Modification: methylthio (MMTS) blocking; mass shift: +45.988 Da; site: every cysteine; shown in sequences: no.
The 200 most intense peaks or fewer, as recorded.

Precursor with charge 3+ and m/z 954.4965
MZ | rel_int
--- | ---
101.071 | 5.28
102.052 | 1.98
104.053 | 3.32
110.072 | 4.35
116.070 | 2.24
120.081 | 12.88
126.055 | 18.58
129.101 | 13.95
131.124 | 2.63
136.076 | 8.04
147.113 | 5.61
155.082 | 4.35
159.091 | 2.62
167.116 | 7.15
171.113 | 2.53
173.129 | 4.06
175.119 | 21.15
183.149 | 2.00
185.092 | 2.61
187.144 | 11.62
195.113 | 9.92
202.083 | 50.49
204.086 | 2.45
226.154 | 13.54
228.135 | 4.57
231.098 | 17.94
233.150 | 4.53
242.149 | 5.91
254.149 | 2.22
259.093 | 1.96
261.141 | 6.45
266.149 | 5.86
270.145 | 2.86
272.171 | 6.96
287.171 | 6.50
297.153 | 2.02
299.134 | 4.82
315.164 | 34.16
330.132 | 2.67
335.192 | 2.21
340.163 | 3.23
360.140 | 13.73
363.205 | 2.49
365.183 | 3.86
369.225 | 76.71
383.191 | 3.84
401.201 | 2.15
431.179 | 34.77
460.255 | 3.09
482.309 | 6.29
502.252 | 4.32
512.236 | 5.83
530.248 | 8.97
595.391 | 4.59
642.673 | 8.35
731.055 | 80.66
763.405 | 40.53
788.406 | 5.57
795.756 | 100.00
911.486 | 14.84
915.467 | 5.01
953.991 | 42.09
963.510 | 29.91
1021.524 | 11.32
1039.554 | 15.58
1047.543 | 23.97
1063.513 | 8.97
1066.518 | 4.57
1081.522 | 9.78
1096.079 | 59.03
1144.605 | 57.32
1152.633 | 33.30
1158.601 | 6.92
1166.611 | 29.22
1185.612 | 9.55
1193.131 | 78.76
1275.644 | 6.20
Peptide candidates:
1) TEEAVPSPKPEVMNTVLQNSDLLPPR	probable
PTMs: none; Calculated mass: 2860.4641 Da; Precursor error: +1.3 ppm; Explained intensity: 29%; Bond coverage: 12 of 25; Protein's organism: Gallus gallus; Order not shown by the fragments: T1-E2, P6-V16, N19-D21
Fragment matches: 175.119 y1, 272.171 y2, 369.225 y3, 482.309 y4, 595.391 y5, 911.486 y8, 1039.554 y9, 1152.633 y10, 1166.611 y21++, 231.098 b2, 360.140 b3, 431.179 b4, 530.248 b5, 512.236 b5-H2O, 502.252 a5, 315.164 internal NTV, 330.132 internal EEA, 101.071 immonium Q, 104.053 immonium M

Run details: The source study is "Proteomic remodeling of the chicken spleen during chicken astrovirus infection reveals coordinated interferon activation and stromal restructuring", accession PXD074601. Taxonomy: Gallus gallus. Digestion of the proteins employed trypsin. Note that the instrument was Q Exactive.